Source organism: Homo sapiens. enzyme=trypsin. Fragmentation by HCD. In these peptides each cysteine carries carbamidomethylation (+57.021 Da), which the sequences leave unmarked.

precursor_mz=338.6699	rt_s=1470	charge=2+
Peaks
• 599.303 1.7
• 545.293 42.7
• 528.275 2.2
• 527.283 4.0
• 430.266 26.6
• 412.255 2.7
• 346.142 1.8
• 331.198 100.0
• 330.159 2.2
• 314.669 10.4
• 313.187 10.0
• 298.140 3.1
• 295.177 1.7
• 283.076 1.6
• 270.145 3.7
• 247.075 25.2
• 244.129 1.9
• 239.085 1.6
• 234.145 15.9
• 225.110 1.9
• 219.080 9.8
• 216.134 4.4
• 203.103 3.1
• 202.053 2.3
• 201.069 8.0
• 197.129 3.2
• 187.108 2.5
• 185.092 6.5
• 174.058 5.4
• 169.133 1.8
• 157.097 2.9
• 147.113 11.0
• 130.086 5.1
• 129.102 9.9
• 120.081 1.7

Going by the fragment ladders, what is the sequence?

The precursor m/z of 338.6699 at charge 2+ translates to a neutral mass of 675.325 Da.

The y series goes from the C-terminus, and its starting value is water plus a proton (19.018):
y1 147.113: +128.095 = K
y2 234.145: +87.032 = S
y3 331.198: +97.053 = P
y4 430.266: +99.068 = V
y5 545.293: +115.027 = D
From the final y ion to the whole peptide (MH+): 131.04 = M

Stepping through the b ions from the N-terminus, beginning from a proton (1.007):
b2 247.075: +246.068 = a gap that may be D + M (this step gives no order)
b3 346.142: +99.067 = V
End of the b ladder to MH+ - H2O: 312.18 = an unassigned stretch

The peptide matched here is MDVPSK; its mass is calculated as 675.326 Da.

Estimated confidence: very high, 99%
What each peak is: 129.102 y1-H2O; 130.086 y1-NH3; 147.113 y1; 157.097 int. PS-CO; 169.133 int. VP-CO; 185.092 int. PS; 197.129 int. VP; 216.134 y2-H2O; 219.080 a2; 234.145 y2; 247.075 b2; 313.187 y3-H2O; 330.159 precursor-NH3(2+); 331.198 y3; 346.142 b3; 412.255 y4-H2O; 430.266 y4; 527.283 y5-H2O; 545.293 y5